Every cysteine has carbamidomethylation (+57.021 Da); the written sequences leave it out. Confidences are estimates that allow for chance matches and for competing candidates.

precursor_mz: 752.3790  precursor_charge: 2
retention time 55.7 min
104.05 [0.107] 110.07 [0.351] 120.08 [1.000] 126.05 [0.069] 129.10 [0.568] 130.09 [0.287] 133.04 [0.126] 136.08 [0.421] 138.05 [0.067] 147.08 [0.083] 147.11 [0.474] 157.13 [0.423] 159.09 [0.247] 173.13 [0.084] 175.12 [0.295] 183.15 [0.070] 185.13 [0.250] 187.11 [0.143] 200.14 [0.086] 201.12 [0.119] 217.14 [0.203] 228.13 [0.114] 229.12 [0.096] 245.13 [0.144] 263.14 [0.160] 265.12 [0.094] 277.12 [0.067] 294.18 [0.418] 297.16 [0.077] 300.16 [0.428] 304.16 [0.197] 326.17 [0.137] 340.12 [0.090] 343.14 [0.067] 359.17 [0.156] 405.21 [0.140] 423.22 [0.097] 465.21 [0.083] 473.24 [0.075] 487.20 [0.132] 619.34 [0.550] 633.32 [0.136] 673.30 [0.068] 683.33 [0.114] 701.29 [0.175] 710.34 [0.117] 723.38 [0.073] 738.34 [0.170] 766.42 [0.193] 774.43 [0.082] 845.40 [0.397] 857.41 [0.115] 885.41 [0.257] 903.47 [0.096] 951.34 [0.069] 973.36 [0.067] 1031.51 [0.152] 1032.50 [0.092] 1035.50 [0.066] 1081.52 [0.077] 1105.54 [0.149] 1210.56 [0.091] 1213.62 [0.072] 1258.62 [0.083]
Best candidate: ALDVSDHFPVEFK, probability 99%
Calculated monoisotopic mass: 1502.7405 Da
Intensity explained: 62%
Bond coverage: 9 of 12
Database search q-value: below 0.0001
Species: Ovis aries
Residues whose order the peaks leave open: A1-L2, S5-D6, P9-V10
Ions assigned:
104.05 [0.107] [n/a] 110.07 [0.351] [H immonium] 120.08 [1.000] [F immonium] 126.05 [0.069] [n/a] 129.10 [0.568] [y1-H2O] 130.09 [0.287] [y1-NH3] 133.04 [0.126] [n/a] 136.08 [0.421] [n/a] 138.05 [0.067] [n/a] 147.08 [0.083] [n/a] 147.11 [0.474] [y1] 157.13 [0.423] [a2] 159.09 [0.247] [n/a] 173.13 [0.084] [n/a] 175.12 [0.295] [n/a] 183.15 [0.070] [n/a] 185.13 [0.250] [b2] 187.11 [0.143] [int. VS] 200.14 [0.086] [n/a] 201.12 [0.119] [int. LD-CO] 217.14 [0.203] [n/a] 228.13 [0.114] [n/a] 229.12 [0.096] [int. LD] 245.13 [0.144] [int. FP] 263.14 [0.160] [n/a] 265.12 [0.094] [n/a] 277.12 [0.067] [int. EF] 294.18 [0.418] [y2] 297.16 [0.077] [n/a] 300.16 [0.428] [b3] 304.16 [0.197] [n/a] 326.17 [0.137] [int. PVE] 340.12 [0.090] [int. SDH] 343.14 [0.067] [n/a] 359.17 [0.156] [n/a] 405.21 [0.140] [y3-H2O] 423.22 [0.097] [y3] 465.21 [0.083] [n/a] 473.24 [0.075] [int. FPVE] 487.20 [0.132] [int. SDHF] 619.34 [0.550] [y5] 633.32 [0.136] [n/a] 673.30 [0.068] [n/a] 683.33 [0.114] [n/a] 701.29 [0.175] [n/a] 710.34 [0.117] [a7] 723.38 [0.073] [n/a] 738.34 [0.170] [b7] 766.42 [0.193] [y6] 774.43 [0.082] [n/a] 845.40 [0.397] [n/a] 857.41 [0.115] [a8] 885.41 [0.257] [b8] 903.47 [0.096] [y7] 951.34 [0.069] [n/a] 973.36 [0.067] [n/a] 1031.51 [0.152] [n/a] 1032.50 [0.092] [n/a] 1035.50 [0.066] [n/a] 1081.52 [0.077] [b10] 1105.54 [0.149] [y9] 1210.56 [0.091] [b11] 1213.62 [0.072] [n/a] 1258.62 [0.083] [n/a]

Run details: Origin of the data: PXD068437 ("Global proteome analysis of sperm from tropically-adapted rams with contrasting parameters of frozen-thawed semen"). Taxon: Ovis aries. The sample was digested using trypsin. MS used: Q Exactive Plus.